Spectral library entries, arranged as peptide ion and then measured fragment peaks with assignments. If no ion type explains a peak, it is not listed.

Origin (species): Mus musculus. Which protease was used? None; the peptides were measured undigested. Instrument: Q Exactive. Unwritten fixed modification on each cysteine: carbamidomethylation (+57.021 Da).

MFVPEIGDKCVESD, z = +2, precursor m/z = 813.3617
102.055 5 imm(E)
104.053 3 imm(M)
120.081 13 imm(F)
133.043 3 imm(C(cam))
199.107 7 internal-PE-CO
221.076 8 y2
227.102 16 internal-PE
251.120 47 a2
279.116 70 b2
340.186 5 internal-PEI
378.183 13 b3
512.231 5 internal-PEIGD
737.306 4 y6
909.356 12 y8
1022.449 7 y9
1151.483 3 y10
1230.526 8 y11-H2O
1248.538 100 y11
1347.620 8 y12
Match probability: 99%

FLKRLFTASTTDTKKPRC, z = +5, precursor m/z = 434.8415
120.081 76 imm(F)
189.087 6 internal-ST
217.082 6 internal-TD
230.150 7 internal-TK
233.165 35 a2
254.161 6 internal-PR
261.160 11 b2
344.699 9 y5^2
432.203 62 y3
560.297 47 y4
688.392 12 y5
789.446 100 y6
887.441 9 y7-NH3
888.544 10 b7-H2O
904.467 74 y7
949.601 19 a8
959.586 12 b8-H2O
977.584 29 b8
987.495 10 y8-H2O
1005.514 86 y8
1046.607 19 b9-H2O
1064.634 10 b9
1088.547 8 y9-H2O
1106.565 30 y9
1147.656 11 b10-H2O
1193.592 27 y10
Match probability: 99%